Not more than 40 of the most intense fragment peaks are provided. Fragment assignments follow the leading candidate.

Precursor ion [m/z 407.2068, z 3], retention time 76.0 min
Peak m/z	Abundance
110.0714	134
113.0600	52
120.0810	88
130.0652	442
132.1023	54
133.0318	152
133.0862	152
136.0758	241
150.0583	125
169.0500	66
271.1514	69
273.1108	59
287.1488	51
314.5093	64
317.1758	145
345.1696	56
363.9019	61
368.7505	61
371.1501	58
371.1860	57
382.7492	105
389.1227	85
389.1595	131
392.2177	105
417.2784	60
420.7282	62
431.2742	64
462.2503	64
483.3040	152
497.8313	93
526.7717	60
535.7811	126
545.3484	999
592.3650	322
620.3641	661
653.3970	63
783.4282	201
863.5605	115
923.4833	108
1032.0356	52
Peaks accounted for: [(150.0583, "y1 +M"), (271.1514, "b2 +NR"), (483.3040, "b4 +VL"), (620.3641, "b5 +H"), (783.4282, "b6 +Y"), (392.2177, "b6++"), (535.7811, "b8++ +WT"), (526.7717, "b8-H2O++"), (592.3650, "a5"), (110.0714, "immonium H"), (136.0758, "immonium Y")]
Proposed sequence: NRVLHYWTM, secure, 99%
Mods: none
Theoretical neutral mass: 1218.5968 Da
Matched intensity: 38%
Protein's organism: Homo sapiens
Order not shown by the fragments: N1-R2, V3-L4, W7-T8

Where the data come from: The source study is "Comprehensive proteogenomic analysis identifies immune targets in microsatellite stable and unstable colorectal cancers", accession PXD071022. Sample organism: Homo sapiens. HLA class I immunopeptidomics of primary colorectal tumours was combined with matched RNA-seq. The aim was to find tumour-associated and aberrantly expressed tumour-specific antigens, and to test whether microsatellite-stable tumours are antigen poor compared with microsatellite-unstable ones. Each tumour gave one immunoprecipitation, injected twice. Conditions of this sample: material: primary tumor tissue (colon); clinical group: colorectal adenocarcinoma; extract: HLA class I peptides (W6/32 immunoprecipitation). Protease treatment was omitted before the peptides were measured. Instrument | Orbitrap Ascend.